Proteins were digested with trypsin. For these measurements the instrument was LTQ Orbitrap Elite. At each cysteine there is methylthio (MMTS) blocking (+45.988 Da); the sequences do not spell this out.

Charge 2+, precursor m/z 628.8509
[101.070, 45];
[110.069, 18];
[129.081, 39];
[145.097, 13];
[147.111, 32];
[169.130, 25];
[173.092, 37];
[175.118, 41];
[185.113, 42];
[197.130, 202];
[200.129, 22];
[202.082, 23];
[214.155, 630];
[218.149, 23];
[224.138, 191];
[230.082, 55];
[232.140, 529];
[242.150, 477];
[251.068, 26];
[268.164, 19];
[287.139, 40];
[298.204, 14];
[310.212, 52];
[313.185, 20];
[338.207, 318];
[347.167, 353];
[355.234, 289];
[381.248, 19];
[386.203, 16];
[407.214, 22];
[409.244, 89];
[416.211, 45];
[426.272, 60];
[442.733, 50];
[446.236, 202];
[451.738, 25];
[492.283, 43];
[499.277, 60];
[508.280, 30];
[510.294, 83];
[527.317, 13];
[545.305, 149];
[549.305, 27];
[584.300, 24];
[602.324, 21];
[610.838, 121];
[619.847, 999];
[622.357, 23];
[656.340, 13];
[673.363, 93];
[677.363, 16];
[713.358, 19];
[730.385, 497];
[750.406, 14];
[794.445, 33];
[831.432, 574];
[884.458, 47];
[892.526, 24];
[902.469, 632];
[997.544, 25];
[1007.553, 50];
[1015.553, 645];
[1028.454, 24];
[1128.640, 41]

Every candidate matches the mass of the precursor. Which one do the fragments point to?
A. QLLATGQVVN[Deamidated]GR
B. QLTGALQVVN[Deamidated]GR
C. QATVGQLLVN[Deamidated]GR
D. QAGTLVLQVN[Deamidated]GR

A, i.e. QLLATGQVVN[Deamidated]GR. The matched b and y ions number 17 for A, 10 for B, 5 for C and 5 for D.

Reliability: confident, 99%
Identified fragments: 619.847 p-H2O++; 1015.553 y10; 902.469 y9; 214.155 a2; 831.432 y8; 232.140 y2; 730.385 y7; 242.150 b2; 347.167 y3; 338.207 b3-NH3; 355.234 b3; 446.236 y4; 224.138 b2-H2O; 545.305 y5; 673.363 y6; 409.244 b4-NH3; 510.294 b5-NH3; 499.277 y10-H2O++; 426.272 b4; 1007.553 b10-H2O; 442.733 y9-H2O++; 884.458 y9-H2O; 101.070 a1; 175.118 y1; 1128.640 y11; 173.092 int. AT; 794.445 b8-NH3; 508.280 y10++; 997.544 y10-H2O; 451.738 y9++; 892.526 b9-H2O; 407.214 y8-H2O++; 713.358 y7-NH3; 386.203 int. TGQV; 145.097 int. AT-CO; 656.340 y6-NH3; 527.317 b5